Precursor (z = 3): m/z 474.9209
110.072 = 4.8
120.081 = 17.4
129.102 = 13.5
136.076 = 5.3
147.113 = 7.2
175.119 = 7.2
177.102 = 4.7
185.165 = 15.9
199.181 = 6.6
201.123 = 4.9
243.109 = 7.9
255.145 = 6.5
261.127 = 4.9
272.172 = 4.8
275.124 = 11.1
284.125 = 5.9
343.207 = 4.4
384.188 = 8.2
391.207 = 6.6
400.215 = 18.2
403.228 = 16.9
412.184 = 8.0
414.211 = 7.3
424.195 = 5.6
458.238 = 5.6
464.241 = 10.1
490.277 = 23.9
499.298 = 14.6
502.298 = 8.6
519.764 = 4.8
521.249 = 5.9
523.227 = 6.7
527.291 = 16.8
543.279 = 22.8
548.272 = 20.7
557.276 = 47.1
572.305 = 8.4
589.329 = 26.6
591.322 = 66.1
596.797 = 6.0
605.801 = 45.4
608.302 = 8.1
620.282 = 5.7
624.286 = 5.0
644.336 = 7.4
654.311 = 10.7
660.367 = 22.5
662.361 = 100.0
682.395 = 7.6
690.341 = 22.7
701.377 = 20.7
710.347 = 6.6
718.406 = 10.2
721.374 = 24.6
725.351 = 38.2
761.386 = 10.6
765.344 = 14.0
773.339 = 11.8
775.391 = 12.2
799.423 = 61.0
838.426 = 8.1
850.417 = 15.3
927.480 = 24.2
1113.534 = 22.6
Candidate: VLPGEGAHATFAPR [0.99]
Mods: none | Elemental formula: C64H99N19O18 | Calculated mass: 1421.7415 Da | Explained intensity: 54% | Bond coverage: 10 of 13 | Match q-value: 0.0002 | Order not fixed by the main ion series: V1-L2, G4-E5, G6-A7
Explained peaks: 110.072 = immonium H | 120.081 = immonium F | 175.119 = y1 | 185.165 = a2 | 255.145 = y2-NH3 | 272.172 = y2 | 284.125 = internal-PGE | 343.207 = y3 | 391.207 = y7-H2O²⁺ | 400.215 = y7²⁺ | 412.184 = internal-PGEGA | 458.238 = b10-H2O²⁺ | 464.241 = y9²⁺ | 490.277 = y4 | 519.764 = y10-H2O²⁺ | 548.272 = y11-H2O²⁺ | 557.276 = y11²⁺ | 591.322 = y5 | 596.797 = y12-H2O²⁺ | 605.801 = y12²⁺ | 662.361 = y6 | 761.386 = b8 | 799.423 = y7 | 927.480 = y9 | 1113.534 = y11

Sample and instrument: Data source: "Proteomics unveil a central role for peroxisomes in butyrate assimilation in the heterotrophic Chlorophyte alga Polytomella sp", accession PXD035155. The sample was taken from Polytomella sp. SAG 198.80. Protease: trypsin. Data were collected on Q Exactive HF.